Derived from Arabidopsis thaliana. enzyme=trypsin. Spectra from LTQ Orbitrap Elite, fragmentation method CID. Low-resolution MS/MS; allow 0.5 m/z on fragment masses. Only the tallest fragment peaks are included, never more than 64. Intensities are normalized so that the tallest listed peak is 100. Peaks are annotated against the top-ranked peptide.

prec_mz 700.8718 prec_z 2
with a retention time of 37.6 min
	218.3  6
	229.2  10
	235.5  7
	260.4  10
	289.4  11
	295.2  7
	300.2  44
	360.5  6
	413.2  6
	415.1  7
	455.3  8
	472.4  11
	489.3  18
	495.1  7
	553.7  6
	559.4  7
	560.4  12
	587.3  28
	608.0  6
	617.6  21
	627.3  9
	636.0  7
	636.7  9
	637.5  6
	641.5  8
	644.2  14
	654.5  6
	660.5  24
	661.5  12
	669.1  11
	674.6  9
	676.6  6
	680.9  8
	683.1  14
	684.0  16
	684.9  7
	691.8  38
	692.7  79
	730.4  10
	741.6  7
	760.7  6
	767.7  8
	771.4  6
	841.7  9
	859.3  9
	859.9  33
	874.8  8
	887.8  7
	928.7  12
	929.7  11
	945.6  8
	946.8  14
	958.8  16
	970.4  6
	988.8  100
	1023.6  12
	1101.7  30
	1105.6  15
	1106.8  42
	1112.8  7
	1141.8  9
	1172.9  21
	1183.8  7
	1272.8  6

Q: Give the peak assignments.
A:
y2 +AK	218.3
y3 +A	289.4
y4 +A	360.5
y5 +E	489.3
y6 +K	617.6
y7 +I	730.4
y8 +E	859.9
y9 +E	988.8
y9^2+	495.1
y10 +I	1101.7
y11 +A	1172.9
y11^2+	587.3
y12^2+ +N	644.2
b2 +NN	229.2
b3 +A	300.2
b10	1112.8
b11 +A	1183.8
y5-NH3	472.4
y8-H2O	841.7
b6-NH3	654.5
b7-NH3	767.7
parent-H2O^2+	691.8

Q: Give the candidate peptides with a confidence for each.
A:
- NNAIEEIKEAAAK, confident

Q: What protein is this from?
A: 1-aminocyclopropane-1-carboxylate oxidase homolog 3 (At1g06650, Q8H1S4), residues 81 to 93; the same sequence is also encoded elsewhere (other genes: 1).

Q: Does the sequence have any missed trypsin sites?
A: 1 altogether: after K8.